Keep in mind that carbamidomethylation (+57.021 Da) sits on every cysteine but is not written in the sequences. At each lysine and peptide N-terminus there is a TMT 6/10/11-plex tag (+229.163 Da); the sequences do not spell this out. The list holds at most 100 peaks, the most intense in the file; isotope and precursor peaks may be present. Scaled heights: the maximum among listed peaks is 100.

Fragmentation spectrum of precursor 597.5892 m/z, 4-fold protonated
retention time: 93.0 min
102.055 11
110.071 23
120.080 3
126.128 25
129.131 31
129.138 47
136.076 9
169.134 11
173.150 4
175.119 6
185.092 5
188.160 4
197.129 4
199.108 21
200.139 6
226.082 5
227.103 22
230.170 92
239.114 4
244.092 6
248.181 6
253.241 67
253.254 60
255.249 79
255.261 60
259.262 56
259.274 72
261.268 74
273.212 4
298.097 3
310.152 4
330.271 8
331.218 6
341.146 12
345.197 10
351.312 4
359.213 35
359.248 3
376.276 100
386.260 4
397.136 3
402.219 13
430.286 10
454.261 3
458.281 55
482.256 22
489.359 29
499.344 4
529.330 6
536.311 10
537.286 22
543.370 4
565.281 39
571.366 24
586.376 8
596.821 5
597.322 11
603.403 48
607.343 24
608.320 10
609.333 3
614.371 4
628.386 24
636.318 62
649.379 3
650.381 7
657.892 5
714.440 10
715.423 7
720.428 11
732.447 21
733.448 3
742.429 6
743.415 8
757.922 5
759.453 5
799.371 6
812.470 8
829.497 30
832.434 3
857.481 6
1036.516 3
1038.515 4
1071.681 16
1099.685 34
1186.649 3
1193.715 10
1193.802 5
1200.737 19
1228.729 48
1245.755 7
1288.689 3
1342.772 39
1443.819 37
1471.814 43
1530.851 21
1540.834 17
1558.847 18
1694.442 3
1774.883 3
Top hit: EVLGNKENESPENIK
Confidence: confident
Molecular formula: C95[13C]12H178N23[15N]3O34
Monoisotopic mass: 2386.3312 Da
Share of listed intensity explained: 51%
Bond coverage: 14 of 14
Measured neutral mass: 2386.328 Da
Fragment ions: 102.055: immonium E; 126.128: tag reporter; 129.131: tag reporter; 129.138: tag reporter; 230.170: intact tag; 331.218: a1; 341.146: int PEN; 359.213: b1; 359.248: y1-NH3; 376.276: y1; 430.286: a2; 458.281: b2; 489.359: y2; 529.330: int GNK; 543.370: a3; 571.366: b3; 586.376: y3-NH3; 603.403: y3; 628.386: b4; 636.318: y9-NH3++; 714.440: y4-H2O; 715.423: y4-NH3; 732.447: y4; 733.448: y4 isotope; 742.429: b5; 812.470: y5-NH3; 829.497: y5; 1099.685: b6; 1200.737: a7; 1228.729: b7; 1342.772: b8; 1443.819: a9; 1471.814: b9; 1530.851: a10; 1540.834: b10-H2O; 1558.847: b10

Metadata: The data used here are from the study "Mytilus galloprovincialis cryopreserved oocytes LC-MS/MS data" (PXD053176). The analysed material came from Mytilus galloprovincialis. Recorded for this sample: material: oocytes; multiplexed conditions: seawater control, DMSO 1.5 M, ethylene glycol 1.5 M, each cryoprotectant with flash freezing or monitored slow freezing; fraction: 4. The peptides result from digestion with trypsin. Instrument | LTQ Orbitrap Elite.